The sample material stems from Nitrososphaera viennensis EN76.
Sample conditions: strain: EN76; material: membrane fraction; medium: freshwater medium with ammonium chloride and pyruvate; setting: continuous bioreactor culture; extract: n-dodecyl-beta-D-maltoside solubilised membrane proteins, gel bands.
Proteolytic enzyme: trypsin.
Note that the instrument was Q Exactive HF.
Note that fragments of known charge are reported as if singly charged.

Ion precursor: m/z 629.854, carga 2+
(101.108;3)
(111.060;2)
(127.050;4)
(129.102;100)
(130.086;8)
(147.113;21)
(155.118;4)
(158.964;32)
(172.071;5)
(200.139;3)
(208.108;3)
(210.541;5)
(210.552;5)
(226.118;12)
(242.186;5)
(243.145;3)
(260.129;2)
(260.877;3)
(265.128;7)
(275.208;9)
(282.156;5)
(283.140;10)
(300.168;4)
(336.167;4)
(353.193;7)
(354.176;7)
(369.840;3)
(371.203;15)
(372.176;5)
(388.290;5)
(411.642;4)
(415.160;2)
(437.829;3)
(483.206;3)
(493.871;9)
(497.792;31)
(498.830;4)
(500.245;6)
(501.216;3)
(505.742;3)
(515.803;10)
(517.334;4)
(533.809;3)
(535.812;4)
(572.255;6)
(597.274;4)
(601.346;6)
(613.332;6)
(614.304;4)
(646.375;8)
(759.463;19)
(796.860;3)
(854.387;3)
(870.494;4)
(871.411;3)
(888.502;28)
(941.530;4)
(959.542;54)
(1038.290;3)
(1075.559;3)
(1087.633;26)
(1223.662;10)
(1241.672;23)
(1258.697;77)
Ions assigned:
129.10 → y_1-H2O
1258.70 → p
959.54 → y_8
888.50 → y_7
1087.63 → y_9
147.11 → y_1
759.46 → y_6
371.20 → b_4
283.14 → b_3-NH3
275.21 → y_2
130.09 → y_1-NH3
646.38 → y_5
353.19 → b_4-H2O
354.18 → b_4-NH3
613.33 → b_6
500.25 → b_5
601.35 → y_10^2
372.18 → EIE internal
388.29 → y_3
172.07 → b_2
282.16 → b_3-H2O
517.33 → y_4
870.49 → y_7-H2O
535.81 → y_9-NH3^2
300.17 → b_3
941.53 → y_8-H2O
854.39 → b_8-NH3
871.41 → b_8
501.22 → EIEE internal
101.11 → K immonium
Best candidate: GNKAEIEELKK
Reliability: 99%
Elemental formula: C54H95N15O19 | Calculated mass: 1257.6929 Da | Backbone bonds with an ion: 10 of 10 | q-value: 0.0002 | Protein match: Putative membrane protein (NVIE_013870, A0A060HPZ7) | Protein's organism: Nitrososphaera viennensis | Observed mass: 1257.693 Da | Order not shown by the fragments: none